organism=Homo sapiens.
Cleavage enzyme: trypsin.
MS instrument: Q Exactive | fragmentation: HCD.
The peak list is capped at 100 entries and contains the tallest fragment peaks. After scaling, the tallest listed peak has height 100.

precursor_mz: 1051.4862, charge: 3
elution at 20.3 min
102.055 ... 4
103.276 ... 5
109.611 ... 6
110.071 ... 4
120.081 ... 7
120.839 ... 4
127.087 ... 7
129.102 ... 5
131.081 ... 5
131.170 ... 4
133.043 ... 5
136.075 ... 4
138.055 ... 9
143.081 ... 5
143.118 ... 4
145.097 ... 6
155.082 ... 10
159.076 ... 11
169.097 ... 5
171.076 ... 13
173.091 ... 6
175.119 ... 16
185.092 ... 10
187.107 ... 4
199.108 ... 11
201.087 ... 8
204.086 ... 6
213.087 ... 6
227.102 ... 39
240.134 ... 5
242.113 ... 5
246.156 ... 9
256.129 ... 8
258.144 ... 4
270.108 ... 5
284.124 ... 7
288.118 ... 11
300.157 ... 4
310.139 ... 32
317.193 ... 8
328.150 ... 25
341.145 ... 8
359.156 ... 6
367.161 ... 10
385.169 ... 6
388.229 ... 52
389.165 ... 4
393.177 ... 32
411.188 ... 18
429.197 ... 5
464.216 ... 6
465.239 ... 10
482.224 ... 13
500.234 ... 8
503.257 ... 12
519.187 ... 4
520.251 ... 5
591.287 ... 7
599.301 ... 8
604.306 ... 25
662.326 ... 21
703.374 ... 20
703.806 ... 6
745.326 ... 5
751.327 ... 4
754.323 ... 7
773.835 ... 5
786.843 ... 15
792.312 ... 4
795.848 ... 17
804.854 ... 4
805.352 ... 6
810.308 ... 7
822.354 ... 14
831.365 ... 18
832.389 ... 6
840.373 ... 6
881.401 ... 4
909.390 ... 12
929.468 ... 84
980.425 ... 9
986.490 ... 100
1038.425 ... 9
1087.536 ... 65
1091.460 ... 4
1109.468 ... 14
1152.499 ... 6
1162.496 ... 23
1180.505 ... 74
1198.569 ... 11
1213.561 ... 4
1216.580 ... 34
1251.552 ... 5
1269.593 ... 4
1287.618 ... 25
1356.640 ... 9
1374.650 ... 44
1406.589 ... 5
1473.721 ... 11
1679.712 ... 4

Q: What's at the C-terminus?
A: The residue is arginine (R).

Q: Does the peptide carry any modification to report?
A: Modified: yes (carbamidomethylation on C5).

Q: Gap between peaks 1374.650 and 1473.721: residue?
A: gap=99.071; residue=valine (V); residue mass=99.068

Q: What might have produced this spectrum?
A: EASAC[Carbamidomethyl]PGHVEAAPETTAVSAETGPEVTDAAAR, probability 99%

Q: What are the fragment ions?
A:
m/z 175.119: y1
m/z 246.156: y2
m/z 317.193: y3
m/z 388.229: y4
m/z 503.257: y5
m/z 604.306: y6
m/z 703.374: y7
m/z 929.468: y9
m/z 465.239: y9^2
m/z 986.490: y10
m/z 1087.536: y11
m/z 1216.580: y12
m/z 1287.618: y13
m/z 1374.650: y14
m/z 1473.721: y15
m/z 201.087: b2
m/z 288.118: b3
m/z 359.156: b4
m/z 519.187: b5
m/z 909.390: b9
m/z 1038.425: b10
m/z 1109.468: b11
m/z 1180.505: b12
m/z 1406.589: b14
m/z 703.806: b14^2
m/z 754.323: b15^2
m/z 804.854: b16^2
m/z 840.373: b17^2
m/z 1198.569: y12-H2O
m/z 1269.593: y13-H2O
m/z 1356.640: y14-H2O
m/z 270.108: b3-H2O
m/z 341.145: b4-H2O
m/z 792.312: b8-H2O
m/z 1091.460: b11-H2O
m/z 1162.496: b12-H2O
m/z 745.326: b15-H2O^2
m/z 795.848: b16-H2O^2
m/z 831.365: b17-H2O^2
m/z 102.055: a1
m/z 173.091: a2
m/z 127.087: internal PG-CO
m/z 131.081: internal AS-CO
m/z 143.081: internal AA
m/z 155.082: internal PG
m/z 159.076: internal AS
m/z 169.097: internal AP
m/z 187.107: internal VS
m/z 199.108: internal PE-CO
m/z 227.102: internal PE
m/z 240.134: internal AAP
m/z 256.129: internal TGP
m/z 258.144: internal AVS
m/z 284.124: internal GPE
m/z 300.157: internal VEA
m/z 310.139: internal PET-H2O
m/z 328.150: internal PET
m/z 385.169: internal ETGP
m/z 389.165: internal SAET
m/z 429.197: internal PETT
m/z 500.234: internal PETTA
m/z 520.251: internal PGHVE
m/z 591.287: internal PGHVEA
m/z 599.301: internal PETTAV
m/z 110.071: H immonium
m/z 133.043: C(cam) immonium
m/z 805.352: b16^2 iso1

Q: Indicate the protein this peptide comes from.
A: Protein MGARP (MGARP, Q8TDB4), residues 135 to 166.